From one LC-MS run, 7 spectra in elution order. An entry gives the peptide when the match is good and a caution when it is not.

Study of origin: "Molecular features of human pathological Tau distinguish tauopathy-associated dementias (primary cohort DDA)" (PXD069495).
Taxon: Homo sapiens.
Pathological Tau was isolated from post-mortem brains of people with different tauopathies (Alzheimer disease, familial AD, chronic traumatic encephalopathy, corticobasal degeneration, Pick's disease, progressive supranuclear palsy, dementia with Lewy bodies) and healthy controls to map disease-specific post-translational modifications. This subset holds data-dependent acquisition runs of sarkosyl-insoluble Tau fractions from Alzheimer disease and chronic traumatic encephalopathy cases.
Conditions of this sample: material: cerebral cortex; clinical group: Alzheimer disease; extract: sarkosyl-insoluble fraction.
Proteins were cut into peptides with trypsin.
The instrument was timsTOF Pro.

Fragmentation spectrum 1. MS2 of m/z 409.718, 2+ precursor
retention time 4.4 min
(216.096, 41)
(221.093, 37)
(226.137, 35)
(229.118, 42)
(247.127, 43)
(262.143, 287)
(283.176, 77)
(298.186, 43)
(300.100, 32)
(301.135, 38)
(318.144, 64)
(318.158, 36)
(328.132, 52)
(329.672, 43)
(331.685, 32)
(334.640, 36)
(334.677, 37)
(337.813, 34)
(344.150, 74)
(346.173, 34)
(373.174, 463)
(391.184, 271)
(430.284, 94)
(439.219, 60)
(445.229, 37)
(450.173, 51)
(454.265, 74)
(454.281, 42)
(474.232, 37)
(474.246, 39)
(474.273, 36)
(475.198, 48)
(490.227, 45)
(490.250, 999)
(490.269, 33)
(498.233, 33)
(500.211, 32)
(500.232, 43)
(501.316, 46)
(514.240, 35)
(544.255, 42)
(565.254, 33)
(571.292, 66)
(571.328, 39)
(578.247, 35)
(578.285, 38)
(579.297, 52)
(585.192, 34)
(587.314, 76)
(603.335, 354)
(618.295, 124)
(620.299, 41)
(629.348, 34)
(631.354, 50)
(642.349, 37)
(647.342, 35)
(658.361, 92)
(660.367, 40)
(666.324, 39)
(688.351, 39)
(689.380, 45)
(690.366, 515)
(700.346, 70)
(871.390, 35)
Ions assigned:
262.143,y2 +DK
391.184,y3 +E
490.250,y4 +V
603.335,y5 +I
690.366,y6 +S
216.096,b3 +GAS
373.174,y3-H2O
229.118,int. VE
Proposed sequence: GASIVEDK 0.80

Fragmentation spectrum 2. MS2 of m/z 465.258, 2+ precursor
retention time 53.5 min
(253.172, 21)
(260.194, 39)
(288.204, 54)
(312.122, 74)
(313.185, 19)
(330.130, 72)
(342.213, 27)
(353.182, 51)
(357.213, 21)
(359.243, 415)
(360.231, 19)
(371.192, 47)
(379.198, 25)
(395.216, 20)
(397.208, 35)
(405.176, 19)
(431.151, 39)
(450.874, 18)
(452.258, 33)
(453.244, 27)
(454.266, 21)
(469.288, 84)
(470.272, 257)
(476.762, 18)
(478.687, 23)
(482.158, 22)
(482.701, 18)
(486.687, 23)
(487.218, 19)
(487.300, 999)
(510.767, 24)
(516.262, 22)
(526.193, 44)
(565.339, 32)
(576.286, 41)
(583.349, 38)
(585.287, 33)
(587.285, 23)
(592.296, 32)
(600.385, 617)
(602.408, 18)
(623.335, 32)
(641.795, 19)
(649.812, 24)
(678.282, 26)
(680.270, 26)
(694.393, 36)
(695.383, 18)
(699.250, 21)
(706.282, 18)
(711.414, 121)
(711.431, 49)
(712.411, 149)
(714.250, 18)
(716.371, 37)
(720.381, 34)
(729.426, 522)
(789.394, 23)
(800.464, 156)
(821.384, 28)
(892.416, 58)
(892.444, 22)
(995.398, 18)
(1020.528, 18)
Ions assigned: none
Proposed sequence: unidentified

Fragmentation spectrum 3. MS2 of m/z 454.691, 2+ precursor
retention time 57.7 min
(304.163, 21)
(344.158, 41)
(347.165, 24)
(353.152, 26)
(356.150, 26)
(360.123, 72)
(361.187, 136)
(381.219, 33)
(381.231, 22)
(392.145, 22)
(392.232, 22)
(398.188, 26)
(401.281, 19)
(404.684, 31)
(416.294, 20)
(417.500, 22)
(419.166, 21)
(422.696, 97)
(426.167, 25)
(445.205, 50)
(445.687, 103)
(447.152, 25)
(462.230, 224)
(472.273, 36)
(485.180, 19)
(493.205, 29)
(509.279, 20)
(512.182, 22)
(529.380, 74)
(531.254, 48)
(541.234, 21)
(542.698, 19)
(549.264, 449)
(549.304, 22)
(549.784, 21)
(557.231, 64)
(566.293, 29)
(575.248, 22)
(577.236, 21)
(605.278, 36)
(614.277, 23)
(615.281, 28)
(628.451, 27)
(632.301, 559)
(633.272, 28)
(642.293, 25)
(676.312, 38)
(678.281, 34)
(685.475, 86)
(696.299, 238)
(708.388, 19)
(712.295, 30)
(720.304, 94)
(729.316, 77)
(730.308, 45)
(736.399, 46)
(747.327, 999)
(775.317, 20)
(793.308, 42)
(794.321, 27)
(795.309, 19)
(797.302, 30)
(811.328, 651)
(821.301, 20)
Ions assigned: none
Proposed sequence: not identified

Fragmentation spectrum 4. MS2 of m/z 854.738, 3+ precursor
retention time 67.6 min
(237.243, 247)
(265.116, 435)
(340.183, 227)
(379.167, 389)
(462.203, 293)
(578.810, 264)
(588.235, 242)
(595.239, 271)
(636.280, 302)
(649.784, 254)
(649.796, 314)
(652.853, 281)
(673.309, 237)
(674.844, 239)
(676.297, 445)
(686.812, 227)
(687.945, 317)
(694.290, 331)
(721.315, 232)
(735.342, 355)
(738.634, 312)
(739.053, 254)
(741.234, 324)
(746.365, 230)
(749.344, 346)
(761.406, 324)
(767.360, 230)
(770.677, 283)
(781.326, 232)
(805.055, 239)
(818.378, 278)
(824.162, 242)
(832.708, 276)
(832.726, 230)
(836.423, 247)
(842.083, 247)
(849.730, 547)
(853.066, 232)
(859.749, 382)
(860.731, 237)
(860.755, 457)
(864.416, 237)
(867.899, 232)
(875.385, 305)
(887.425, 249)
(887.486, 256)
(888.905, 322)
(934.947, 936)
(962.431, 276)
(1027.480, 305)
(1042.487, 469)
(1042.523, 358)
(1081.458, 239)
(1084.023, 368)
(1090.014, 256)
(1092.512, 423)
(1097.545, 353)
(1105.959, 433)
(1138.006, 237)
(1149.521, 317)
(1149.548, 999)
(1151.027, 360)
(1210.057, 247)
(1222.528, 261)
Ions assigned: none
Proposed sequence: unassigned

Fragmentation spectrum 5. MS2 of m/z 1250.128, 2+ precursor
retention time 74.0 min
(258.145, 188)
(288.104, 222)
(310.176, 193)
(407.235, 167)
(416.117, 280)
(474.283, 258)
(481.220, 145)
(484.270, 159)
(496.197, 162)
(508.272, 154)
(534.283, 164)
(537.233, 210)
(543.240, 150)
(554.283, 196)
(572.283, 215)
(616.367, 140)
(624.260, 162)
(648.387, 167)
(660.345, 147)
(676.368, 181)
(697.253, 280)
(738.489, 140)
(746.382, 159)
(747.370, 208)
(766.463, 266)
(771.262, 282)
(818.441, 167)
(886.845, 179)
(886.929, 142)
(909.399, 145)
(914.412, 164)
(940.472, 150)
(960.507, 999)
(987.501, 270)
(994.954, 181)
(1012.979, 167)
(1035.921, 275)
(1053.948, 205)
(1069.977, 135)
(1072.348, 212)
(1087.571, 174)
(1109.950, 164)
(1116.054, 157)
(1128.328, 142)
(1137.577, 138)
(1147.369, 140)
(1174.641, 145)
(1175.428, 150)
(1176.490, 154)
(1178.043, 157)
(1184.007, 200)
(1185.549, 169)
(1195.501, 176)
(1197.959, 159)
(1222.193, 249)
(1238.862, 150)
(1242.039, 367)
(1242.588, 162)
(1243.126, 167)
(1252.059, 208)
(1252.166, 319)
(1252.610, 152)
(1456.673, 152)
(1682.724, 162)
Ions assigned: none
Proposed sequence: no confident match

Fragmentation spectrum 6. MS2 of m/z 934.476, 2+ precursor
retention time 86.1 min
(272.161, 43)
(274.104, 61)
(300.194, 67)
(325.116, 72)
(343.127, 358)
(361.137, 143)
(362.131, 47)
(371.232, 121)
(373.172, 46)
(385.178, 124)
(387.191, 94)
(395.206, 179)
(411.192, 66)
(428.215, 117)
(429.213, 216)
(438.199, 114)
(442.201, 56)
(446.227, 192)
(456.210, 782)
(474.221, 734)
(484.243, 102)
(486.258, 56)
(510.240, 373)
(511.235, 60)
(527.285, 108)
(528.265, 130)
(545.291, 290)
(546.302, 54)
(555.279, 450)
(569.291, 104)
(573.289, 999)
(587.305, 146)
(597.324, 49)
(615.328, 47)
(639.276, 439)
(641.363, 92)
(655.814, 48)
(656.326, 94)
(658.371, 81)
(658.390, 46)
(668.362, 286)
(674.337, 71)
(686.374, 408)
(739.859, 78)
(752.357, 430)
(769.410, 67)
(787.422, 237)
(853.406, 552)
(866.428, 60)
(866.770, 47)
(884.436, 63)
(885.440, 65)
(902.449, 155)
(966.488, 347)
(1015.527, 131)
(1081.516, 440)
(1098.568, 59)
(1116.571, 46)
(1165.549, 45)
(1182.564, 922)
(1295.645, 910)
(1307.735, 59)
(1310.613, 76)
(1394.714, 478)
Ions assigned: none
Proposed sequence: not identified

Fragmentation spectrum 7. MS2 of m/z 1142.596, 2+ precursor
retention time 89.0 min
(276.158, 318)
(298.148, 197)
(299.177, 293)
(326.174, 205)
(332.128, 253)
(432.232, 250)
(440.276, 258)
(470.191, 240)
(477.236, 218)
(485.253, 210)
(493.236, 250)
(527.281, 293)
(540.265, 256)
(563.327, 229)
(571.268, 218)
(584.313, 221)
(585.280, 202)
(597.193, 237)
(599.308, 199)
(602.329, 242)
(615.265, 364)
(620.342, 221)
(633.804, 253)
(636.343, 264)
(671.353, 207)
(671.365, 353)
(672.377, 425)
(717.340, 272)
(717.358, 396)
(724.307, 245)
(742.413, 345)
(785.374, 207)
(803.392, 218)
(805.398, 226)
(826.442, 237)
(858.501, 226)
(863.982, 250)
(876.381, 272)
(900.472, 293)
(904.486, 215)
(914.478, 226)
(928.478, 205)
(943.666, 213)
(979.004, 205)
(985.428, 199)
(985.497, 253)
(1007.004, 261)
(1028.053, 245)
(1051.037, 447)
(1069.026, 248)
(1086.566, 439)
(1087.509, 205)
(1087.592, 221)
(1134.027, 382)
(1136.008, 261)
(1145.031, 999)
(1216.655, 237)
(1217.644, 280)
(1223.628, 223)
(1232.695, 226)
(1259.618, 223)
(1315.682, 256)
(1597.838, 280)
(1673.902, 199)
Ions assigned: none
Proposed sequence: no peptide assigned